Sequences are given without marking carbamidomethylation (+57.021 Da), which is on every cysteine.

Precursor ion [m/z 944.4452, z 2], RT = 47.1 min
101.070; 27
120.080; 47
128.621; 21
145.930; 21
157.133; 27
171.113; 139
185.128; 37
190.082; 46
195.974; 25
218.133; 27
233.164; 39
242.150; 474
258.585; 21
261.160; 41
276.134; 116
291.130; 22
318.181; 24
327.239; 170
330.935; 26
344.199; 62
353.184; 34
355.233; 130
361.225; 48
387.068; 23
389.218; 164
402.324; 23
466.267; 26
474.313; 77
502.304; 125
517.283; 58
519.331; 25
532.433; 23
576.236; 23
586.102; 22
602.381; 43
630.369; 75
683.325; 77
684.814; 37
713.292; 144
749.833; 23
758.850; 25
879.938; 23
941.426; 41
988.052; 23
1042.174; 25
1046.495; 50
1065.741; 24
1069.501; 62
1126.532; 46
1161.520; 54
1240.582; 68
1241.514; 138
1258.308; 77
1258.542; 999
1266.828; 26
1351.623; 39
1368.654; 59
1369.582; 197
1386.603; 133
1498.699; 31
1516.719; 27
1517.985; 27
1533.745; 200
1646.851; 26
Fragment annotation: 1258.542 (y13+), 242.150 (b3+), 1369.582 (y14-NH3+), 327.239 (a4+), 389.218 (int. LFQ), 713.292 (y8+), 171.113 (b2+), 1241.514 (y13-NH3+), 1386.603 (y14+), 355.233 (b4+), 502.304 (b5+), 276.134 (int. FQ), 120.080 (imm. F), 190.082 (y2+), 941.426 (y10-H2O+), 261.160 (int. LF), 233.164 (int. LF-CO), 185.128 (int. AL), 157.133 (int. AL-CO), 101.070 (imm. Q), 576.236 (y7+)
Hits:
- LGALFQPDSFVHGNSGAGN	90%
Chemical formula: C83H122N24O27; Bonds covered: 8 of 18; Organism: Homo sapiens; Residues whose order the peaks leave open: L1-G2, P7-V11, G13-A17, G18-N19

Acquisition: The biological source of the sample is Homo sapiens. Fragmentation | HCD.